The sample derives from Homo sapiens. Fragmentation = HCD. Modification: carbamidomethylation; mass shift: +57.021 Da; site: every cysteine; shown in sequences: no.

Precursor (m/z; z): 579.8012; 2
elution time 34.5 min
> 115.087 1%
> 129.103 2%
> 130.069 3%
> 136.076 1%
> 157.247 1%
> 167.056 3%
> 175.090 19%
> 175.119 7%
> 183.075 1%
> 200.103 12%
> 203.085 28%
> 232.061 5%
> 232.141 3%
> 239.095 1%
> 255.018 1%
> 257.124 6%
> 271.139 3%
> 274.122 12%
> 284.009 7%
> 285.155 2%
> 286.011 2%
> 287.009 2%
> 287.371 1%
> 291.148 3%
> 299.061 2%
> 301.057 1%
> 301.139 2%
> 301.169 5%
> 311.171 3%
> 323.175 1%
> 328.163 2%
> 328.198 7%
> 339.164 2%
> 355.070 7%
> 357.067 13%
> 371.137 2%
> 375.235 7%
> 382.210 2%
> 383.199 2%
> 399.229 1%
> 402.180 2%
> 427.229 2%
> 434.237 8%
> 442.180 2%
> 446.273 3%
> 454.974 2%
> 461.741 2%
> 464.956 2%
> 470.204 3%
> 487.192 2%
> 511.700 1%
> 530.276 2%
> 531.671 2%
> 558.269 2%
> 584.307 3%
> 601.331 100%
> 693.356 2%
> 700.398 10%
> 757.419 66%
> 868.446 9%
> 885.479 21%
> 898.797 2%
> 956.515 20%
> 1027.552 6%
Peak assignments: a2 at 175.090; y1 at 175.119; internal AQ at 200.103; b2 at 203.085; internal AQG at 257.124; internal AAQ at 271.139; b3 at 274.122; internal QGV at 285.155; y5++ at 301.169; internal AAQG at 328.163; y3 at 375.235; internal QGVP at 382.210; b4 at 402.180; y8-H2O++ at 434.237; a6 at 530.276; b6 at 558.269; y5-NH3 at 584.307; y5 at 601.331; y6 at 700.398; y7 at 757.419; y8-NH3 at 868.446; y8 at 885.479; y9 at 956.515; y10 at 1027.552
Likeliest peptide: MAAQGVPESLR
Chance of being right: 99%
Competing matches: nothing close
Molecular formula: C48H83N15O16S
Matched intensity: 77%
Organism: Homo sapiens
Measured neutral mass: 1157.588 Da
Order not shown by the fragments: P7-E8, S9-L10